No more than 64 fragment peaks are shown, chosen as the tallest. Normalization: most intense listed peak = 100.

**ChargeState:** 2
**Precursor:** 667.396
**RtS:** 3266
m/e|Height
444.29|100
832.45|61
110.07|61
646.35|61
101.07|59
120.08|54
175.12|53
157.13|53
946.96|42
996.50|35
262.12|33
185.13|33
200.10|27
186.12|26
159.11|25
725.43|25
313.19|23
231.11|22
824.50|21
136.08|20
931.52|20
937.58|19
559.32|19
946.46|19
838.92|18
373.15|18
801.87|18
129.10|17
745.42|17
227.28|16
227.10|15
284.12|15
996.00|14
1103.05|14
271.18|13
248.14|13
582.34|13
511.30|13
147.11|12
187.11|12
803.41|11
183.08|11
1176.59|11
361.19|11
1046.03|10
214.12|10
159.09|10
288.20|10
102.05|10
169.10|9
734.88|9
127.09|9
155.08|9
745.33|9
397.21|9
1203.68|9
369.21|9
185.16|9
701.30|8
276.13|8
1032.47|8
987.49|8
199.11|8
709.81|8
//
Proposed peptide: IGPELVTLHNLK
Reliability: probable, 90%
Elemental formula: C61H104N16O17; Calculated monoisotopic mass: 1332.7765 Da; Intensity explained: 16%; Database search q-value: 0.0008; Cleavage: one end was not made by the enzyme
Fragment annotation: 110.07 immonium H; 725.43 y6; 824.50 y7; 937.58 y8; 129.10 y1-H2O; 582.34 y10(2+); 511.30 y4; 147.11 y1; 102.05 immonium E; 397.21 b4; 1203.68 y11-NH3; 369.21 a4

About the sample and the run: Protease used: trypsin. Fragment ions were generated by HCD.